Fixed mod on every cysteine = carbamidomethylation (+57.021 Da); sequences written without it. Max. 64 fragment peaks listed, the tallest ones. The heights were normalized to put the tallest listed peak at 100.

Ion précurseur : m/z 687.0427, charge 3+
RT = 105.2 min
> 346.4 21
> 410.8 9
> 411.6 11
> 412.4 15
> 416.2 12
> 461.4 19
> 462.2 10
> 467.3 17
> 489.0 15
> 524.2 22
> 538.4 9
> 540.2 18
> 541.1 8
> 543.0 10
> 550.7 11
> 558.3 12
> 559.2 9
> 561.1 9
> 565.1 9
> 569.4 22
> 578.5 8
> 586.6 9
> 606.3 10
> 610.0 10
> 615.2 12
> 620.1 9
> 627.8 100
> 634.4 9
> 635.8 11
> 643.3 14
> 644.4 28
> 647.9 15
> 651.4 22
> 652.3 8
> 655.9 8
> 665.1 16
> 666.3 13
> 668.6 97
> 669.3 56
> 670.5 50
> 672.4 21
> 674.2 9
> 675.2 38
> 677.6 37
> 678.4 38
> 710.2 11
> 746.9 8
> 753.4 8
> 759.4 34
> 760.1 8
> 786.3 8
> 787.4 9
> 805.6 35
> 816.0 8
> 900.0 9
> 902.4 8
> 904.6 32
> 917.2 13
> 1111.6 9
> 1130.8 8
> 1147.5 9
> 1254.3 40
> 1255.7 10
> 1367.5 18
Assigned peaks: y3 +WQK[Label:13C(6)] 467.3, y6 +IPQ 805.6, y7 +V 904.6, y10 +ATA 1147.5, y14++ 759.4, y15++ +L 816.0, b11++ 543.0, b13++ +AV 627.8, b12-H2O++ 569.4
Assignment: EIADLGEALATAVIPQWQK[Label:13C(6)]
Confidence: 99%
Mods: a heavy SILAC label on K19 | Molecular formula: C87[13C]6H149N23O29 | Calculated mass: 2058.1093 Da | Share of listed intensity explained: 22% | Bond coverage: 7 of 18 | From protein: Alanine--tRNA ligase, cytoplasmic (Aars1, Q8BGQ7) | Organism: Mus musculus | Observed mass: 2058.106 Da

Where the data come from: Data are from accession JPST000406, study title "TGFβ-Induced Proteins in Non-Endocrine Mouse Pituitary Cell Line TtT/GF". Sampled organism(s): Mus musculus. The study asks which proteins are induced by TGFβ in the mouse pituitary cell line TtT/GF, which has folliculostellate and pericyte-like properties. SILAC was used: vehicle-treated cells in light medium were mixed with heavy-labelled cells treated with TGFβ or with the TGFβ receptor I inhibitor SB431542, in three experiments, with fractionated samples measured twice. Conditions of this sample: strain: TtT/GF; material: cultured cells; silac mix: vehicle (light) and TGFβ (heavy); fraction: fraction 2. Proteolysis was carried out with trypsin. Measurements were performed with LTQ Orbitrap as the instrument. Fragments were measured at unit resolution, so match them within 0.5 m/z.